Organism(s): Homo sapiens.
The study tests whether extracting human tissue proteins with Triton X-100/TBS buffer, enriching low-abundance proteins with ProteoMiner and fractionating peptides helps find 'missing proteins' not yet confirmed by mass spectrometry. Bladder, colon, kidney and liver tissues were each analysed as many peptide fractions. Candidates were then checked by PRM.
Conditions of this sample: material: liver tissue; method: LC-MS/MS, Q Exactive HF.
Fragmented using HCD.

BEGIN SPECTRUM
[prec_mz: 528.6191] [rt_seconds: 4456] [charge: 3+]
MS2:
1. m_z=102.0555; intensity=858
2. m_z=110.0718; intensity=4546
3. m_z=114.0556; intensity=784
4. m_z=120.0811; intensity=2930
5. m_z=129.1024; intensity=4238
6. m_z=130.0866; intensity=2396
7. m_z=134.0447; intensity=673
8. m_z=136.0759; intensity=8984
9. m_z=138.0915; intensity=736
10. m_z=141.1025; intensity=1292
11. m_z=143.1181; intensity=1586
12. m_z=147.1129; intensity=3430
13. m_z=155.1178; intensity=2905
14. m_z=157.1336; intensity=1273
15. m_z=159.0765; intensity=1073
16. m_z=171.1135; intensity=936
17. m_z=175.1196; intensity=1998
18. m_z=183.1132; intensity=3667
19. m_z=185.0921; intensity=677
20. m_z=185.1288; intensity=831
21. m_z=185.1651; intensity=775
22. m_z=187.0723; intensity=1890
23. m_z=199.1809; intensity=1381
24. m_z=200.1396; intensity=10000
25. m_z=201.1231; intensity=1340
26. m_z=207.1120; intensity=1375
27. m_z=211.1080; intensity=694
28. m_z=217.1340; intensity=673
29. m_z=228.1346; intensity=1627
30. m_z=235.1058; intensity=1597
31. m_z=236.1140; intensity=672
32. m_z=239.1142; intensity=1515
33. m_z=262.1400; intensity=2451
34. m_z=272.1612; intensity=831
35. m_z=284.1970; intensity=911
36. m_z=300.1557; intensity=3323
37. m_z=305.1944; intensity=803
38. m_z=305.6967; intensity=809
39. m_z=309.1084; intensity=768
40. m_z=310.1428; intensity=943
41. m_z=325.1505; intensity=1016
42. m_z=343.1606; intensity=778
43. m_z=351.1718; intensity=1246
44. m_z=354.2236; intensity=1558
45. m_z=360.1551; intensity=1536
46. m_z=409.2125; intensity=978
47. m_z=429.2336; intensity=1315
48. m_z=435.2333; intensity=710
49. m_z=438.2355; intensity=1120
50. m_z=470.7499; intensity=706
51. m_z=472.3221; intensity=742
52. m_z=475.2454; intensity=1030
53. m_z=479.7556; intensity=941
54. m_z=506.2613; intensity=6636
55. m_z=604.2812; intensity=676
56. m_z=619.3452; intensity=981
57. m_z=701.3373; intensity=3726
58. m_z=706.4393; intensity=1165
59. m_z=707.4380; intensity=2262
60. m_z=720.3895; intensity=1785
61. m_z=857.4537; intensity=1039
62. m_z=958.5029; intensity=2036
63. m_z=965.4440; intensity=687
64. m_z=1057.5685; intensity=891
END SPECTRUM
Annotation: 147.1129 is y1 +K; 262.1400 is y2 +D; 409.2125 is y3 +F; 506.2613 is y4 +P; 619.3452 is y5 +L; 720.3895 is y6 +T; 857.4537 is y7 +H; 429.2336 is y7++; 958.5029 is y8 +T; 479.7556 is y8++; 1057.5685 is y9 +V; 228.1346 is b2 +NL; 343.1606 is b3 +D; 129.1024 is y1-H2O; 130.0866 is y1-NH3; 470.7499 is y8-H2O++; 211.1080 is b2-NH3; 325.1505 is b3-H2O; 200.1396 is a2; 157.1336 is int AL-CO; 159.0765 is int DA-CO; 183.1132 is int VT-H2O; 185.1288 is int AL; 187.0723 is int DA; 201.1231 is int VT; 239.1142 is int TH; 284.1970 is int ALV; 300.1557 is int LDA; 360.1551 is int PFD; 110.0718 is imm H; 120.0811 is imm F
Top candidate: NLDALVTHTLPFDK
Chance of being right: 99%
Calculated mass: 1582.8355 Da
Mass error: -0.0 ppm
Backbone bonds with an ion: 11 of 13
Protein match: All-trans-retinol dehydrogenase [NAD(+)] ADH4 (ADH4, P08319)
Location: 347-360
Species: Homo sapiens